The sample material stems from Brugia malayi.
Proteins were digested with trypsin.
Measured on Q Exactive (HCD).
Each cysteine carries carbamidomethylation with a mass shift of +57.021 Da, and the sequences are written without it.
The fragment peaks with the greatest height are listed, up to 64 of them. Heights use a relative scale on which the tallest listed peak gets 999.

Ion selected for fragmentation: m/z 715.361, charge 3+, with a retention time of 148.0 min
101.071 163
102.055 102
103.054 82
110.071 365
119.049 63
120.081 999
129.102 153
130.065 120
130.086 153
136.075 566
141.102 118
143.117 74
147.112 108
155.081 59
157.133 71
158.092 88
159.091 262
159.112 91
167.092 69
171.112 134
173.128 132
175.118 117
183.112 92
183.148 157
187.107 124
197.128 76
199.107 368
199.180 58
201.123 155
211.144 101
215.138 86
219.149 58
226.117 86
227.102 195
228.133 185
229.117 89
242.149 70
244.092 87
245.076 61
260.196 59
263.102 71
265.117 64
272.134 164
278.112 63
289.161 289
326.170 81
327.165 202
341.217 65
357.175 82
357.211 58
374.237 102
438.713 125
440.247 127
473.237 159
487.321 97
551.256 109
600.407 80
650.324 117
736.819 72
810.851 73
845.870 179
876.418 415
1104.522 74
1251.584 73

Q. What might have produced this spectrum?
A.
- (ac)-GVQLDQPLFDLPEVFDNR 0.99

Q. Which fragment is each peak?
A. 101.071 [imm(Q)] | 102.055 [imm(E)] | 120.081 [imm(F)] | 158.092 [y1-NH3] | 171.112 [a2] | 175.118 [y1] | 199.107 [b2] | 272.134 [y2-NH3] | 289.161 [y2] | 326.170 [int DLP] | 327.165 [b3] | 341.217 [int VQL] | 357.175 [int QLD] | 438.713 [y7 2+] | 440.247 [b4] | 473.237 [int PLFD] | 551.256 [y4] | 650.324 [y5] | 876.418 [y7] | 1104.522 [y9]